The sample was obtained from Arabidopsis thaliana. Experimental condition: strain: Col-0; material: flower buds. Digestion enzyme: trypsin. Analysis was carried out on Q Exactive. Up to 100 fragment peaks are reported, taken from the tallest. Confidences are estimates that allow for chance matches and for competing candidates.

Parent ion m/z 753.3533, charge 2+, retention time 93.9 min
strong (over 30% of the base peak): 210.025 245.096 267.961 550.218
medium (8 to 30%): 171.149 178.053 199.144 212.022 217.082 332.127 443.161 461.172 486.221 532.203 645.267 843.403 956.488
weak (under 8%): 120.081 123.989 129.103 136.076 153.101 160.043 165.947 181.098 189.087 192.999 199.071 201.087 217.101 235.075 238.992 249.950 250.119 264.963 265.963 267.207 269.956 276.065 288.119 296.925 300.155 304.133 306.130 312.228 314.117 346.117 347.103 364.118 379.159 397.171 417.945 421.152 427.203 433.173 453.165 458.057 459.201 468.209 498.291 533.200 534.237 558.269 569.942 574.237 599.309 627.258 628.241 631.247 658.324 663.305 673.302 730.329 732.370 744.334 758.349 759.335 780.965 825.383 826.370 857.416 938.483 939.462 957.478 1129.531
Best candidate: VVIADC[Carbamidomethyl]GQLPM[Oxidation]SEA, probability 99%
PTMs: carbamidomethylation on C6 and oxidation on M11; Theoretical neutral mass: 1504.6902 Da; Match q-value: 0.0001; From protein: Photosynthetic NDH subunit of lumenal location 5, chloroplastic (PNSL5, Q9ASS6); Precursor neutral mass: 1504.692 Da
What each peak is:
- 171.149: a2
- 199.144: b2
- 201.087: y2-H2O
- 288.119: y3-H2O
- 300.155: int(IAD)
- 306.130: y3
- 312.228: b3
- 314.117: int(PM[Oxidation]S-H2O)
- 332.127: int(PM[Oxidation]S)
- 346.117: int(C[Carbamidomethyl]GQ)
- 347.103: int(ADC[Carbamidomethyl])
- 364.118: int(M[Oxidation]SE)
- 453.165: y4
- 459.201: int(C[Carbamidomethyl]GQL)
- 461.172: int(PM[Oxidation]SE)
- 486.221: y5-CH4SO
- 498.291: b5
- 532.203: y5-H2O
- 550.218: y5
- 658.324: b6
- 663.305: y6
- 826.370: b8-NH3
- 843.403: b8
- 938.483: b9-H2O
- 939.462: b9-NH3
- 956.488: b9